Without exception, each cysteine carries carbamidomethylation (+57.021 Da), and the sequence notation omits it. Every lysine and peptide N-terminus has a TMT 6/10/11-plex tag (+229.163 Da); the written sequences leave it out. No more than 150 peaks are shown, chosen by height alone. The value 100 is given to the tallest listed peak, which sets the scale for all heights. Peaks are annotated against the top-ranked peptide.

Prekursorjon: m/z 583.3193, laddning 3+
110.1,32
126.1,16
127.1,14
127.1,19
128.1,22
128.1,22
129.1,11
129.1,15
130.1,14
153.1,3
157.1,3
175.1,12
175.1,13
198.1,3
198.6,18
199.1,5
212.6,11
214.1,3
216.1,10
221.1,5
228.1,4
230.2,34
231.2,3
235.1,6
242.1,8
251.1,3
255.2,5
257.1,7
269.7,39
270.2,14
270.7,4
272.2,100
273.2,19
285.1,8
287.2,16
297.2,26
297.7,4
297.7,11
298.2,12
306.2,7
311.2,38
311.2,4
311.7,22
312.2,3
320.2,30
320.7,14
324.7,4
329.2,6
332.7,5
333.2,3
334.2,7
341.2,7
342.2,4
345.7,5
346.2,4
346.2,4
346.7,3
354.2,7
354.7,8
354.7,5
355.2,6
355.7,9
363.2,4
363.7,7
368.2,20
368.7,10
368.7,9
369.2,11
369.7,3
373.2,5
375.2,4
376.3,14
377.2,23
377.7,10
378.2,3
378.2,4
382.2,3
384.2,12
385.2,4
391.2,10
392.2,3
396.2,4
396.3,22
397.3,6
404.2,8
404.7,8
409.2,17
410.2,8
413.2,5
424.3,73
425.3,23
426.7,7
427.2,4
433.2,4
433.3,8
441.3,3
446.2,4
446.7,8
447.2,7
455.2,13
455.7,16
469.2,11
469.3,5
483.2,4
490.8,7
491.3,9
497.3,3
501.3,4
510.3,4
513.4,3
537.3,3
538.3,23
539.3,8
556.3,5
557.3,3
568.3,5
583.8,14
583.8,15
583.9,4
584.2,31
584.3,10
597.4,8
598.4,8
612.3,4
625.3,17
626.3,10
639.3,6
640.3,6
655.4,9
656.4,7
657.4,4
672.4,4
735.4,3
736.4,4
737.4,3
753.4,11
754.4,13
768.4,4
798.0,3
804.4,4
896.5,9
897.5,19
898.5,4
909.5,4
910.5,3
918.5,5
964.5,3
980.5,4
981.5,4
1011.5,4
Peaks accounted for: none
Hits: not identified
Observed mass: 1746.936 Da

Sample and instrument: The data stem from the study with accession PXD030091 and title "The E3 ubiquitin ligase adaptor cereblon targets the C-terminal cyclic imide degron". The study covers Homo sapiens and Bos taurus. Protein digestion was performed with trypsin. Acquired on Orbitrap Fusion Lumos with HCD. Fragments were measured at unit resolution, so match them within 0.5 m/z.